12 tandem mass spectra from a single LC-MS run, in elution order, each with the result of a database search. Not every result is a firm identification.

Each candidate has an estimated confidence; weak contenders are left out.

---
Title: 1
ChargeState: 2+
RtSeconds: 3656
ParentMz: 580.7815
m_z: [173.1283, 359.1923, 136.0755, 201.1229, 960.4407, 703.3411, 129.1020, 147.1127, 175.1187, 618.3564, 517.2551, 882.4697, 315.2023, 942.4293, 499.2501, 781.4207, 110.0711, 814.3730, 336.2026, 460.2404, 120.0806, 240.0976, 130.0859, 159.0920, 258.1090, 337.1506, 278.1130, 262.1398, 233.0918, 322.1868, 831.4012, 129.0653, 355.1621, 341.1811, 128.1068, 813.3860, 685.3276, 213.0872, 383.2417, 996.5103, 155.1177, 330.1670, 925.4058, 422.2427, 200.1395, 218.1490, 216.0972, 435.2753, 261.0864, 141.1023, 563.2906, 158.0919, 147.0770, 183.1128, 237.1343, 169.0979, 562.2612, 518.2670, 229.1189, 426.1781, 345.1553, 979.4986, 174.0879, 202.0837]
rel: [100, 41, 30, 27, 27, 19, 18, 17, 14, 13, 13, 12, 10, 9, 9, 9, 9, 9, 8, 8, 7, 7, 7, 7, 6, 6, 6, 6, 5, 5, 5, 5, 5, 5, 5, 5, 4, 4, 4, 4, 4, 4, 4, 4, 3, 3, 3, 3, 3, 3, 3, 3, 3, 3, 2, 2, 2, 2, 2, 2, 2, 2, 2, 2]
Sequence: TVEQWGTPDK (0.99)
Modifications: none
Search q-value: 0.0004
Residues whose order the peaks leave open: T1-V2, W5-G6
Annotation: 147.1127 y1; 262.1398 y2; 359.1923 y3; 460.2404 y4; 703.3411 y6; 831.4012 y7; 960.4407 y8; 201.1229 b2; 330.1670 b3; 129.1020 y1-H2O; 130.0859 y1-NH3; 341.1811 y3-H2O; 499.2501 y5-H2O; 685.3276 y6-H2O; 813.3860 y7-H2O; 814.3730 y7-NH3; 942.4293 y8-H2O; 183.1128 b2-H2O; 173.1283 a2; 213.0872 int PD; 229.1189 int VE; 240.0976 int EQ-H2O; 258.1090 int EQ; 345.1553 int WGT; 159.0920 immonium W

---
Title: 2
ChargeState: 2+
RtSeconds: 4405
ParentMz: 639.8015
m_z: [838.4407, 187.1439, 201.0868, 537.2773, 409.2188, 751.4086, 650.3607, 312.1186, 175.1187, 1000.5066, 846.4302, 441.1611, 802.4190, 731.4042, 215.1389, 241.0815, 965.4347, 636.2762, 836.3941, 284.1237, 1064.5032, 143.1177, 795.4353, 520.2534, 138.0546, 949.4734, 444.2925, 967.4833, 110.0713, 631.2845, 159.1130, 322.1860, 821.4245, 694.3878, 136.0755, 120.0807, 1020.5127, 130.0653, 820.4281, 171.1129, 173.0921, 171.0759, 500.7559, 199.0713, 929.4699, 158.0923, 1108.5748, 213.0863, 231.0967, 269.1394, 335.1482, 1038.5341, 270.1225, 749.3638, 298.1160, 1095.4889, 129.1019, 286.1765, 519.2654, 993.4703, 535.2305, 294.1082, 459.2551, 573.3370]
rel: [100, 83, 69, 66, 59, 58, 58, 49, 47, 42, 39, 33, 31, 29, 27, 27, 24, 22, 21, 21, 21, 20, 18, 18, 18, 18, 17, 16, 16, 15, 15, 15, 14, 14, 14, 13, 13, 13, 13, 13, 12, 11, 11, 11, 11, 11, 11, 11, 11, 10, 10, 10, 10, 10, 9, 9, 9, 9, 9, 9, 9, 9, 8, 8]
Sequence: EE[-18.0106]AESTLQSFR (0.45); or E[-18.0106]EAESTLQSFR (0.45); or none of these (0.10)
Localization is not certain.
Annotation for the leading candidate: 175.1187 y1; 322.1860 y2; 409.2188 y3; 537.2773 y4; 650.3607 y5; 751.4086 y6; 838.4407 y7; 967.4833 y8; 241.0815 b2; 312.1186 b3; 441.1611 b4; 158.0923 y1-NH3; 519.2654 y4-H2O; 520.2534 y4-NH3; 820.4281 y7-H2O; 949.4734 y8-H2O; 1020.5127 y9-H2O; 294.1082 b3-H2O; 213.0863 a2; 284.1237 a3; 631.2845 precursor-NH3 2+; 173.0921 int AE-CO; 187.1439 int TL-CO; 201.0868 int AE; 215.1389 int TL; 120.0807 immonium F

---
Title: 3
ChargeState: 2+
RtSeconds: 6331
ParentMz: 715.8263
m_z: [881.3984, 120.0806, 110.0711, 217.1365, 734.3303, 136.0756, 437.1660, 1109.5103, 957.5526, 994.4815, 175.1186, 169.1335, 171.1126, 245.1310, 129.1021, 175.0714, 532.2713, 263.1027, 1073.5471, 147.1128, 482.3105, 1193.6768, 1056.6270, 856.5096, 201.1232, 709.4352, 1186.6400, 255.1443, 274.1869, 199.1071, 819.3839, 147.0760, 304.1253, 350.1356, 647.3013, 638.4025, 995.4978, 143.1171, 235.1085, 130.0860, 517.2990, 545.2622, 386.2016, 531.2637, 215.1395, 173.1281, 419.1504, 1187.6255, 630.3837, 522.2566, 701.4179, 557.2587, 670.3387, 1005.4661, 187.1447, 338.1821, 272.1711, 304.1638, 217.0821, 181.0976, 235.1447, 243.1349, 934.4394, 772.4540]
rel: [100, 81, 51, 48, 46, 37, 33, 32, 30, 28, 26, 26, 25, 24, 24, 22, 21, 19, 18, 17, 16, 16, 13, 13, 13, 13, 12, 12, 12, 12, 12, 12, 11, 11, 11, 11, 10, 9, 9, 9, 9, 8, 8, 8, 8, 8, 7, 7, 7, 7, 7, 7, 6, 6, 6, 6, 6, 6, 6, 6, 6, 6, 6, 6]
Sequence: SSFDIFSDEEVR (0.99)
Modifications: none
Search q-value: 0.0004
Residues whose order the peaks leave open: none
Annotation: 175.1186 y1; 274.1869 y2; 532.2713 y4; 647.3013 y5; 734.3303 y6; 881.3984 y7; 994.4815 y8; 1109.5103 y9; 175.0714 b2; 437.1660 b4; 386.2016 y3-NH3; 304.1253 b3-H2O; 147.0760 a2; 235.1085 int SF; 263.1027 int FD; 350.1356 int SFD; 120.0806 immonium F

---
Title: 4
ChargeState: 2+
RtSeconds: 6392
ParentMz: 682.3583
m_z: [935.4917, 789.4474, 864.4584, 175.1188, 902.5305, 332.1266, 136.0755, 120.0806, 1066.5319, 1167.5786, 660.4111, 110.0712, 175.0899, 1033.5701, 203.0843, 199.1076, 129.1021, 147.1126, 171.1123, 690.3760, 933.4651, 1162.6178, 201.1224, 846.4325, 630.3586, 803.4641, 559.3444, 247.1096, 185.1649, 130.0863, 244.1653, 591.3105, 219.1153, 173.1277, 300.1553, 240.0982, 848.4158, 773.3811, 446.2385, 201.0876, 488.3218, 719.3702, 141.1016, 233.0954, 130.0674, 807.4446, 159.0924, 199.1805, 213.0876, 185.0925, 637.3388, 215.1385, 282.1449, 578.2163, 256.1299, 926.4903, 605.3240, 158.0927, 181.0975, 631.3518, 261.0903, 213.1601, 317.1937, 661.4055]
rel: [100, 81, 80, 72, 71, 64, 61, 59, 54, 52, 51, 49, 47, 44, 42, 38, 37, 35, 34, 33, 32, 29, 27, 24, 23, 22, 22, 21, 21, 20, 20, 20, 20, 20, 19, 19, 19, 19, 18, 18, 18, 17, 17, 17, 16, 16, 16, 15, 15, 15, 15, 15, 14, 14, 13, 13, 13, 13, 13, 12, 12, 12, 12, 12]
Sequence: unassigned

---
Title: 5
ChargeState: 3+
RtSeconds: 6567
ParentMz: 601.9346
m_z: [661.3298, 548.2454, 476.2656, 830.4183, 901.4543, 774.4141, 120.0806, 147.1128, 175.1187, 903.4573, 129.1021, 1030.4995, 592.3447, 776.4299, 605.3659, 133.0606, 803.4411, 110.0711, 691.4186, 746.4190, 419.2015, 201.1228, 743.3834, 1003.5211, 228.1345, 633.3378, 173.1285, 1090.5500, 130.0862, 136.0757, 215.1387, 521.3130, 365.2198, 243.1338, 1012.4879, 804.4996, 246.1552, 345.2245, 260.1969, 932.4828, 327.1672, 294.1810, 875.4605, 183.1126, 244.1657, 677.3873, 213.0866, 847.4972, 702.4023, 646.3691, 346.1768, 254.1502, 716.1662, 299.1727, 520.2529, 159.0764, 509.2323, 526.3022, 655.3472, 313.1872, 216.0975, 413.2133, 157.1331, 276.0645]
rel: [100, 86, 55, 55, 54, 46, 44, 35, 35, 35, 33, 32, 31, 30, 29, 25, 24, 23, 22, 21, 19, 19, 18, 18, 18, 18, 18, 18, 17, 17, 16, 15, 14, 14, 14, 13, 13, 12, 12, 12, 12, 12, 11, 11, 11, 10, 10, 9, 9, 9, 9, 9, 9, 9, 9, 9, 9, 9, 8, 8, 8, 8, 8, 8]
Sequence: DC[+57.0215]EEC[+57.0215]IQLEPTFIK + a sodium ion in place of a proton (+21.982 Da) (site open) (0.40); or none of these (0.60)
Annotation: 147.1128 y1; 260.1969 y2; 605.3659 y5; 847.4972 y7; 276.0645 b2; 716.1662 b5; 129.1021 y1-H2O; 130.0862 y1-NH3; 294.1810 y5-H2O 2+; 120.0806 immonium F

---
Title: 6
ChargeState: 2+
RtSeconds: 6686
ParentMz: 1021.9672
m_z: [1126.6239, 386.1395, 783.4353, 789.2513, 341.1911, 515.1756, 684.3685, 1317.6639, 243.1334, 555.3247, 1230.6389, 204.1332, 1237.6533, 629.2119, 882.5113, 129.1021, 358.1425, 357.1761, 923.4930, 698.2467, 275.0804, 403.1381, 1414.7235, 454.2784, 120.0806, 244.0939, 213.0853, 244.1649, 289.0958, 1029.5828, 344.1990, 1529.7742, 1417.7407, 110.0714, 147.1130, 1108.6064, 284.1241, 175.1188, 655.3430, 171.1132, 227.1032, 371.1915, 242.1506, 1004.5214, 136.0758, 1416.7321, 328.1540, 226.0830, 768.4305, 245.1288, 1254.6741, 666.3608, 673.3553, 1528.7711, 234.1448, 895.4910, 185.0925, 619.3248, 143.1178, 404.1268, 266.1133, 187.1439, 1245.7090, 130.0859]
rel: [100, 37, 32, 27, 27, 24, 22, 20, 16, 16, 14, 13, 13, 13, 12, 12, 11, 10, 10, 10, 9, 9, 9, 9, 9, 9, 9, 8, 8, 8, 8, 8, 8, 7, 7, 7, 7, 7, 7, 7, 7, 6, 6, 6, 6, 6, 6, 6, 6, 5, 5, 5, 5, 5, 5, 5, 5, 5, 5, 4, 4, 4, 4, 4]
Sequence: C[+39.9949]ELENC[+57.0215]QPFVVETLHGK (0.70); or none of these (0.30)
Annotation: 147.1130 y1; 204.1332 y2; 341.1911 y3; 454.2784 y4; 555.3247 y5; 684.3685 y6; 783.4353 y7; 882.5113 y8; 1029.5828 y9; 1126.6239 y10; 1254.6741 y11; 1414.7235 y12; 1528.7711 y13; 386.1395 b3; 515.1756 b4; 629.2119 b5; 789.2513 b6; 129.1021 y1-H2O; 130.0859 y1-NH3; 666.3608 y6-H2O; 1108.6064 y10-H2O; 1237.6533 y11-NH3; 619.3248 y11-NH3 2+; 358.1425 a3; 226.0830 int EN-H2O; 243.1334 int EL; 244.0939 int EN; 245.1288 int PF; 275.0804 int NC[+57.0215]; 289.0958 int C[+57.0215]Q; 344.1990 int PFV; 357.1761 int LEN; 403.1381 int NC[+57.0215]Q; 673.3553 int PFVVET; 110.0714 immonium H; 120.0806 immonium F; 1529.7742 y13 iso1

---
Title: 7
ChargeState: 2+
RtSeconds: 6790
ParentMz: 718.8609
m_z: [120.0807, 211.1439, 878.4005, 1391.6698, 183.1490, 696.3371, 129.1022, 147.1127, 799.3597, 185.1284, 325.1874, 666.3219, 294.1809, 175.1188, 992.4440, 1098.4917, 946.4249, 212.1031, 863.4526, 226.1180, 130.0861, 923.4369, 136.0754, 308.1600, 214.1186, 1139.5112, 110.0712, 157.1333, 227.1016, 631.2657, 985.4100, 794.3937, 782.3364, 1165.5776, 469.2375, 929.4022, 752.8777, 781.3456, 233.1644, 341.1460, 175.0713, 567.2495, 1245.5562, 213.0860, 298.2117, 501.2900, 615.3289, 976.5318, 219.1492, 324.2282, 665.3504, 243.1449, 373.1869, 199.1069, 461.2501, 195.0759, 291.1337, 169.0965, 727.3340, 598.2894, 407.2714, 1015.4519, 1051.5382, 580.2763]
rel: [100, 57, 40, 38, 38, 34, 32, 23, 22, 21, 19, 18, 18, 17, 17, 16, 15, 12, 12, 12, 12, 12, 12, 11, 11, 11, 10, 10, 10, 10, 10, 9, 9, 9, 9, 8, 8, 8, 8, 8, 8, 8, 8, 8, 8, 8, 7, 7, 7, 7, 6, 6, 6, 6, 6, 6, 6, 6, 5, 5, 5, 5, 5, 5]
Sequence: LALFNPDVSW[+3.9949]DR (0.85); or none of these (0.15)
Modifications: oxidation to kynurenine on W10
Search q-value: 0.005
Residues whose order the peaks leave open: L1-A2, S9-D11
Annotation: 175.1188 y1; 567.2495 y4; 666.3219 y5; 781.3456 y6; 878.4005 y7; 992.4440 y8; 1139.5112 y9; 185.1284 b2; 298.2117 b3; 157.1333 a2; 120.0807 immonium F

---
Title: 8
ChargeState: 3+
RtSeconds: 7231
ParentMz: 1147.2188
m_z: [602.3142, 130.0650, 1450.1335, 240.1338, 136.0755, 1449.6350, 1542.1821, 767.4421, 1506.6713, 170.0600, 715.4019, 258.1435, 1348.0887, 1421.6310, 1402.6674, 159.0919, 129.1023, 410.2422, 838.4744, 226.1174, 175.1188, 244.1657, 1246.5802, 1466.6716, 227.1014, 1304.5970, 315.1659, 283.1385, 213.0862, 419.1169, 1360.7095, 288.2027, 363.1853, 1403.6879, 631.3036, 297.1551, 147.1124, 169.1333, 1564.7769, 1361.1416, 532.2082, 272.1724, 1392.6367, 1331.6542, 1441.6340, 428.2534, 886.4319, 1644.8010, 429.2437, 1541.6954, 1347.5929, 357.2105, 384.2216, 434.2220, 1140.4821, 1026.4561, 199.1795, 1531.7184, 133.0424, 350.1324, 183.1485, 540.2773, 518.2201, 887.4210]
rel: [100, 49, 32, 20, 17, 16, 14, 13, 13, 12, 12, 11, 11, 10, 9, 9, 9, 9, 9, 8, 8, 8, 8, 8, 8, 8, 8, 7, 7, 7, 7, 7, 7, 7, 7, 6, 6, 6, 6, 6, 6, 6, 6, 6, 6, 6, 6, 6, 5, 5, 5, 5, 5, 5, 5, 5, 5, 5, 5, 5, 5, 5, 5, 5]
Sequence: GSLVALGFSDGQEARPEDIGWLNGYNETTGER selected as M+1 (0.40); or GSLVALGFSDGQEARPEDIGWLN[+0.9840]GYNETTGER (0.30); or GSLVALGFSDGQ[+0.9840]EARPEDIGWLNGYNETTGER (0.20)
A deamidated peptide is hard to tell from a heavier isotope of the unmodified one.
Annotation for the leading candidate: 175.1188 y1; 1026.4561 y9; 1140.4821 y10; 1246.5802 y22 2+; 1347.5929 y24 2+; 1449.6350 y26 2+; 1541.6954 y28 2+; 258.1435 b3; 357.2105 b4; 428.2534 b5; 1421.6310 y12-H2O; 240.1338 b3-H2O; 410.2422 b5-H2O; 350.1324 int FSD; 136.0755 immonium Y; 159.0919 immonium W; 1348.0887 y24 2+ iso1; 1450.1335 y26 2+ iso1

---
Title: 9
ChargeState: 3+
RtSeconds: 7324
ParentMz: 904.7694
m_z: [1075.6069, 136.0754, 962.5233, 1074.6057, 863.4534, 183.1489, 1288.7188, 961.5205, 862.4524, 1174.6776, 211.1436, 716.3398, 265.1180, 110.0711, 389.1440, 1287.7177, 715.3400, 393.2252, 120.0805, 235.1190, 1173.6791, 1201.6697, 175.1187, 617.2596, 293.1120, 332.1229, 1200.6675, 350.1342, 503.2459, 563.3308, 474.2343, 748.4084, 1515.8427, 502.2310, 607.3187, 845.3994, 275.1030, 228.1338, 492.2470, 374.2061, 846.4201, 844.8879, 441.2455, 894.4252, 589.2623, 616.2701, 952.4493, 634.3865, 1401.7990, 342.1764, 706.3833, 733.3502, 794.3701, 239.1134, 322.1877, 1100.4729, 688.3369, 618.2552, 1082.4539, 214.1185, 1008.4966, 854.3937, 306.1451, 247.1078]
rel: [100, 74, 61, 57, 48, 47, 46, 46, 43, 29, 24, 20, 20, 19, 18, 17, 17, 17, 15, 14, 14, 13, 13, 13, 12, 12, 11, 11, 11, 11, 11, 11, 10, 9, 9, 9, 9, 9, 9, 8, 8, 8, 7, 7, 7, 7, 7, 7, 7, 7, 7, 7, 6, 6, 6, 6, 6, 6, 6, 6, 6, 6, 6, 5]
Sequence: AKEYC[+57.0215]RTLFPYTGTNEDELTFR selected as M+1 (0.40); or none of these (0.60)
Annotation: 175.1187 y1; 322.1877 y2; 845.3994 y14 2+; 952.4493 y16 2+; 492.2470 b4; 715.3400 b11 2+; 794.3701 b13 2+; 474.2343 b4-H2O; 503.2459 b8-NH3 2+; 120.0805 immonium F; 136.0754 immonium Y

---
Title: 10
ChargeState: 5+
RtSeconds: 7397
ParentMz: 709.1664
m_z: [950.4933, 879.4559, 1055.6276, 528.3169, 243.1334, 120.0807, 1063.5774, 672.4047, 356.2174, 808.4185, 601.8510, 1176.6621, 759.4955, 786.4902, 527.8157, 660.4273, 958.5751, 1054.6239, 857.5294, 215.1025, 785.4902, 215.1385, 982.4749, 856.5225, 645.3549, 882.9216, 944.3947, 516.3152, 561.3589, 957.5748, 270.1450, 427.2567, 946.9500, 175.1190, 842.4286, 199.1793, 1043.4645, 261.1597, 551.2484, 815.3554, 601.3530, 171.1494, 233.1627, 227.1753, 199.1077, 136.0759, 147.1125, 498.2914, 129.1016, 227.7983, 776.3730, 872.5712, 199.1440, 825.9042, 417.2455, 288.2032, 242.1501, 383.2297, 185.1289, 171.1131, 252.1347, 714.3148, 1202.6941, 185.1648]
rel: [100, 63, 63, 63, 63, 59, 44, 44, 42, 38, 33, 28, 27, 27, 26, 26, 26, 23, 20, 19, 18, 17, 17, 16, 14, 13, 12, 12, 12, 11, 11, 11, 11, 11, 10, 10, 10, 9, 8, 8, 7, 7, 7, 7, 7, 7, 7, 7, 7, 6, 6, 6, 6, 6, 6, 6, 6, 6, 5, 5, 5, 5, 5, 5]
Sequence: not identified

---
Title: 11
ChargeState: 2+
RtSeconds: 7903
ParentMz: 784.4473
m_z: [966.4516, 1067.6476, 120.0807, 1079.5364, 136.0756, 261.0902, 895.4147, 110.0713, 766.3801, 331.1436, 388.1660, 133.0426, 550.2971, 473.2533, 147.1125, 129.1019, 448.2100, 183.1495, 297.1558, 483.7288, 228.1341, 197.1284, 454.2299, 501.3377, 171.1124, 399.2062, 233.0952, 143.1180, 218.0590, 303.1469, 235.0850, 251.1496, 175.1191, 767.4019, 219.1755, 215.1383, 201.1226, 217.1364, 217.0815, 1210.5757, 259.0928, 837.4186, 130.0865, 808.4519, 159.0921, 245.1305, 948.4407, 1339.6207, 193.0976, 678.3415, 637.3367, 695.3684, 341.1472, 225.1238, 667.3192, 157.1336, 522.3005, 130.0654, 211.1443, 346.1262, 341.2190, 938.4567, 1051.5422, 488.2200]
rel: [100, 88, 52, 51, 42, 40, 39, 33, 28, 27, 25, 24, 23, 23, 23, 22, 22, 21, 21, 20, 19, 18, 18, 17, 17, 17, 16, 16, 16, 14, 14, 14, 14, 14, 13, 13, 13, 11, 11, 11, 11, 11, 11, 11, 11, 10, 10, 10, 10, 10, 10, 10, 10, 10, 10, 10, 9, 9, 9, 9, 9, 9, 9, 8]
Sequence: GLC[+57.0215]GIPENLIGALLK (0.80); or none of these (0.20)
Annotation: 147.1125 y1; 501.3377 y5; 1067.6476 y10; 171.1124 b2; 331.1436 b3; 388.1660 b4; 129.1019 y1-H2O; 130.0865 y1-NH3; 143.1180 a2; 303.1469 a3; 133.0426 immonium C(cam)

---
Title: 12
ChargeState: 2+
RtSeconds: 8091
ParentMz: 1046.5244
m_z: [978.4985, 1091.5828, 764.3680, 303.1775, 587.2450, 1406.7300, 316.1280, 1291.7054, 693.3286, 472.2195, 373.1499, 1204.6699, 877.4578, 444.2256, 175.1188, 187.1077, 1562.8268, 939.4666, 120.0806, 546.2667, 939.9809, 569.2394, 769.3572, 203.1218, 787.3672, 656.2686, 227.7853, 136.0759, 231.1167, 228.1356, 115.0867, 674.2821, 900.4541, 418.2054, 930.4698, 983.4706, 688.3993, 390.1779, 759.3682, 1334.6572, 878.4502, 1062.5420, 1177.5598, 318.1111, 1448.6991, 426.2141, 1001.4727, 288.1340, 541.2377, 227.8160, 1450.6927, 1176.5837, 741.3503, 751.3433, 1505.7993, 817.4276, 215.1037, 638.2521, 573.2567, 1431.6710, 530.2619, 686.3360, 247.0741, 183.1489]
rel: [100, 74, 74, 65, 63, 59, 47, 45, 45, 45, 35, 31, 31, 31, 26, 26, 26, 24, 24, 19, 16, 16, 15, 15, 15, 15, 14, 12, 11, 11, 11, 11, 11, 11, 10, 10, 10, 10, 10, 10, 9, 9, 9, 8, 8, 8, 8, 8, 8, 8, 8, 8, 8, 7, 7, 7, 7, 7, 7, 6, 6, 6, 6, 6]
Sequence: DVPW[+31.9898]GVDSLITLAFQDQR (0.90)
Modifications: dioxidation on W4
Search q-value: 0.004
Residues whose order the peaks leave open: D1-V2, P3-W4
Annotation: 175.1188 y1; 303.1775 y2; 418.2054 y3; 546.2667 y4; 693.3286 y5; 764.3680 y6; 877.4578 y7; 978.4985 y8; 1091.5828 y9; 1204.6699 y10; 1291.7054 y11; 1406.7300 y12; 1505.7993 y13; 1562.8268 y14; 939.4666 y16 2+; 215.1037 b2; 587.2450 b5; 1001.4727 b9; 930.4698 y16-H2O 2+; 569.2394 b5-H2O; 187.1077 a2; 288.1340 int PW[+31.9898]-CO; 316.1280 int PW[+31.9898]; 373.1499 int PW[+31.9898]G; 472.2195 int VPW[+31.9898]G; 674.2821 int PW[+31.9898]GVDS; 120.0806 immonium F

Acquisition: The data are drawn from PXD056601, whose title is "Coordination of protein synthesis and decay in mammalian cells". The biological material was derived from Mus musculus. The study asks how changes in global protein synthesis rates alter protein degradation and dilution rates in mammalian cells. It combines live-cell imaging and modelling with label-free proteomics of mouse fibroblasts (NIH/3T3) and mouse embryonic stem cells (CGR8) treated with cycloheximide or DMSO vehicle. Proteolysis: trypsin. The measurements used Orbitrap Exploris 480 as the mass spectrometer and HCD for fragmentation.